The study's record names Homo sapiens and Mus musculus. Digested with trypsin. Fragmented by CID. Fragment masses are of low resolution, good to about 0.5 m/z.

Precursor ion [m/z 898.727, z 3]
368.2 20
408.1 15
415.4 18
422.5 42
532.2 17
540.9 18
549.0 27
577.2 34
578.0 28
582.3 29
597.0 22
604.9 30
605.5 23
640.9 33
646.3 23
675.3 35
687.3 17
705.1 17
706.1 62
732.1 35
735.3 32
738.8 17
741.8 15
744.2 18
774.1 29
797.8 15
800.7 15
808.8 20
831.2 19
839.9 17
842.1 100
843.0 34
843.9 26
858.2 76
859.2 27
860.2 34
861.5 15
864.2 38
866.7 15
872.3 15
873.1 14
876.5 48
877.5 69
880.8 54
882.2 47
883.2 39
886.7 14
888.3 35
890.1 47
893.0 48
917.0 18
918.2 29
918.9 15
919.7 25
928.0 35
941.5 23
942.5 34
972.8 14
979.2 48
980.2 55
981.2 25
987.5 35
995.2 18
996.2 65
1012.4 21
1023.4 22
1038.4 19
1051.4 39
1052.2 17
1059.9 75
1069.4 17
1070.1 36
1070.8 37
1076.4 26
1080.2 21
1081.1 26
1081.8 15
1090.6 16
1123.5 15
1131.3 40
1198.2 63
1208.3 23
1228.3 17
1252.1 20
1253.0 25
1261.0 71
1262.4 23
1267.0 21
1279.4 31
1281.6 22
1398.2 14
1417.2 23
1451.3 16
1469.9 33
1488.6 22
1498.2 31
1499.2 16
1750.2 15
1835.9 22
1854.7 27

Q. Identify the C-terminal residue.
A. Arginine, written R.

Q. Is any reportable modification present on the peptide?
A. Yes, a TMT 6/10/11-plex tag on the N-terminus, carbamidomethylation on C3, carbamidomethylation on C4 and carbamidomethylation on C17.

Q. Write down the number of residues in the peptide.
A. A total of 20 residues.

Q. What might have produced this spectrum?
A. [+229.1629]-ANC[+57.0215]C[+57.0215]EDTQASMQQVHQC[+57.0215]IER 0.99

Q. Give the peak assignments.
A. 842.1 [y6]; 858.2 [y14(2+)]; 1261.0 [b19(2+)]; 877.5 [b13(2+)]; 980.2 [y16(2+)]; 893.0 [precursor-H2O(3+)]; 979.2 [b6]; 864.2 [b5]; 577.2 [y4]; 843.0 [y6 iso1]; 735.3 [b4]; 1279.4 [b9]; 941.5 [y7]; 1262.4 [b9-NH3]; 1208.3 [b8]; 1080.2 [b7]; 744.2 [y12(2+)]; 995.2 [b15(2+)]; 705.1 [y5]; 1069.4 [y8]

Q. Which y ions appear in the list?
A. y4, y5, y6, y7, y8, y12, y14 and y16.

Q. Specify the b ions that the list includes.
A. b4, b5, b6, b7, b8, b9, b13, b15 and b19.